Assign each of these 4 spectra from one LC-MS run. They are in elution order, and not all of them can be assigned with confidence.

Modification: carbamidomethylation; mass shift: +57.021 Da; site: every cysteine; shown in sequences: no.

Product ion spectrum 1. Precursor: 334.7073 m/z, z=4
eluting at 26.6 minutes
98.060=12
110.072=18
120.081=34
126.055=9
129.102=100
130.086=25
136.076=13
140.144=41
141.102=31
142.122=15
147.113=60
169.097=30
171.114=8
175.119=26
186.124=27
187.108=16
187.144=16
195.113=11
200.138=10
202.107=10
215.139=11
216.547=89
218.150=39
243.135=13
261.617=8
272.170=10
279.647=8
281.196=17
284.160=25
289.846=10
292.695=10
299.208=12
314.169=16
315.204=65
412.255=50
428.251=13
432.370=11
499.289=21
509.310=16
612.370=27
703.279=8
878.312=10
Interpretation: GKLEAIITPPPAK at M+1, 0.99
Formula: C62H107N15O17 | Source protein: Core histone macro-H2A.1 (Macroh2a1, Q9QZQ8) | Observed mass: 1334.800 Da (M+1 peak)
Fragment assignments: y1 +K = 147.11, y2 +A = 218.15, y3 +P = 315.20, y4 +P = 412.26, y5 +P = 509.31, b2 +GK = 186.12, b3 +L = 299.21, b4 +E = 428.25, b5 +A = 499.29, b6 +I = 612.37, y1-H2O = 129.10, y1-NH3 = 130.09, y2-H2O = 200.14, b2-NH3 = 169.10, b3-H2O = 281.20, b3-H2O++ = 141.10, internal IT-CO = 187.14, internal PP = 195.11, internal IT = 215.14, internal LE = 243.14, internal LEA = 314.17

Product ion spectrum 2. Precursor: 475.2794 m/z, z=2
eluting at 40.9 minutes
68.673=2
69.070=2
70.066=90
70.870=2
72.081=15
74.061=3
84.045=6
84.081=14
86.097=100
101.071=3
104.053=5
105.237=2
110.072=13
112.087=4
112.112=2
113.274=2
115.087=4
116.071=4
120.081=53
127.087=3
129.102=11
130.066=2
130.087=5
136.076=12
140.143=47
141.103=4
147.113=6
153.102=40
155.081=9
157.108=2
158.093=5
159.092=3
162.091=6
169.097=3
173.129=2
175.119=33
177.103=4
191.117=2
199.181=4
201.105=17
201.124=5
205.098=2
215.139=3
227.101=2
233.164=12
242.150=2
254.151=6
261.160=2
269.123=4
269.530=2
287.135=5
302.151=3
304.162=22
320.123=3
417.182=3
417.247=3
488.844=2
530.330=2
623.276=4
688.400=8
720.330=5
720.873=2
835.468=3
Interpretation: LFGTLLER at M+1, 0.50; or LFGTILER at M+1, 0.50
These differ only by I and L, which have the same mass.
Observed mass: 948.544 Da (M+1 peak)
Fragment assignments (top candidate): y1 +R = 175.12, y2 +E = 304.16, y3 +L = 417.25, y4 +L = 530.33, y6 +GT = 688.40, y7 +F = 835.47, b2 +LF = 261.16, y1-H2O = 157.11, y1-NH3 = 158.09, y2-NH3 = 287.14, a2 = 233.16, immonium T = 74.06, immonium E-H2O = 84.05, immonium L/I = 86.10, immonium R-NH3 = 112.09, immonium F = 120.08

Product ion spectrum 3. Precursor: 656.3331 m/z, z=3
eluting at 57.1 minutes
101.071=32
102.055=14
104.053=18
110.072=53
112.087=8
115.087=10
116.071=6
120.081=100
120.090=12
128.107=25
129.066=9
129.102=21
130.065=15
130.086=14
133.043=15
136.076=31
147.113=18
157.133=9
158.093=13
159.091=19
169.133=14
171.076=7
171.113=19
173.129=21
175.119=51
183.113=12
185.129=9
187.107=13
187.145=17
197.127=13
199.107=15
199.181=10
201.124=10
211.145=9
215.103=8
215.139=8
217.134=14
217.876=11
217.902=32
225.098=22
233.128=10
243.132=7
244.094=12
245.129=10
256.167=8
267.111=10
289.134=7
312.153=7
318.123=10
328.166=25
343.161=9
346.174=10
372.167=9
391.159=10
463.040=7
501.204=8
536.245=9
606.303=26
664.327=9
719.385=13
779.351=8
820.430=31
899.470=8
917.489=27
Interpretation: VDQFDPFTVPTISAICR at M+1, 0.90
Formula: C88H136N22O27S | Source protein: DNA primase small subunit (Prim1, P20664) | Observed mass: 1965.977 Da (M+1 peak)
Fragment assignments: y1 +R = 175.12, y5 = 606.30, y6 +I = 719.39, y7 +T = 820.43, y8 +P = 917.49, b2 +VD = 215.10, b3 +Q = 343.16, y1-NH3 = 158.09, y2-NH3 = 318.12, y8-H2O = 899.47, a2 = 187.11, internal PFT-H2O = 328.17, internal PFT = 346.17, internal DQF = 391.16, immonium Q = 101.07, immonium R-NH3 = 112.09, immonium F = 120.08, immonium C(cam) = 133.04

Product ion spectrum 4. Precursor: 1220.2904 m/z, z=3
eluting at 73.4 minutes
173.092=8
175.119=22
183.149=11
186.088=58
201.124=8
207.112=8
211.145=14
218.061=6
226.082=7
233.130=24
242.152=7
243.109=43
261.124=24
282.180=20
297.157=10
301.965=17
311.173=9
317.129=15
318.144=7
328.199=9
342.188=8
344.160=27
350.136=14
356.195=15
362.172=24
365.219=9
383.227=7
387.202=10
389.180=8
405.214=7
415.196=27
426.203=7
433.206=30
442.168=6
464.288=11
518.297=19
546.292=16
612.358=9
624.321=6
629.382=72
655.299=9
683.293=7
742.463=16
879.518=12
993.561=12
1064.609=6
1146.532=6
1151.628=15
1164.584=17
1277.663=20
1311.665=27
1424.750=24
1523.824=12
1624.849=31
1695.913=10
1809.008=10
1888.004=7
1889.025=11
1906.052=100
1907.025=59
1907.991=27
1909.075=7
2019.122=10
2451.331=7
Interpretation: NAGISFDSVCGVPYTALPLATVICSANHIPMLIR at M+1, 0.99
Formula: C162H261N43O47S3 | Source protein: Uridine 5'-monophosphate synthase (Umps, P13439) | Observed mass: 3657.849 Da (M+1 peak)
Fragment assignments: y1 +R = 175.12, y5 = 629.38, y6 +I = 742.46, y7 +H = 879.52, y8 +N = 993.56, y9 +A = 1064.61, y10 +S = 1151.63, y11 +C = 1311.67, y12 +I = 1424.75, y13 +V = 1523.82, y14 +T = 1624.85, y15 +A = 1695.91, y16 +L = 1809.01, y17 +P = 1906.05, y18 +L = 2019.12, y22 = 2451.33, b2 +NA = 186.09, b3 +G = 243.11, b4 +I = 356.20, y5-NH3 = 612.36, y17-H2O = 1888.00, y17-NH3 = 1889.03, b3-NH3 = 226.08, b5-NH3 = 426.20, a4 = 328.20, internal TA = 173.09, internal LP-CO = 183.15, internal IS = 201.12, internal LP = 211.15, internal CG = 218.06, internal PY-CO = 233.13, internal AGI = 242.15, internal PY = 261.12, internal ALP = 282.18, internal VCG = 317.13, internal IPM = 342.19, internal PYT-H2O = 344.16, internal SFD = 350.14, internal PYT = 362.17, internal TALP = 383.23, internal GISF = 405.21, internal PYTA = 433.21, internal PYTAL = 546.29

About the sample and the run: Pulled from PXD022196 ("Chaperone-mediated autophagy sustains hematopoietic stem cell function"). The sample was obtained from Mus musculus. The study asks how chaperone-mediated autophagy (CMA) supports hematopoietic stem cell function, protein quality control and fatty acid metabolism upon stimulation and with age. Sorted mouse LSK cells were profiled by gel-based proteomics, where each gel band is a separate run. The digestion used trypsin.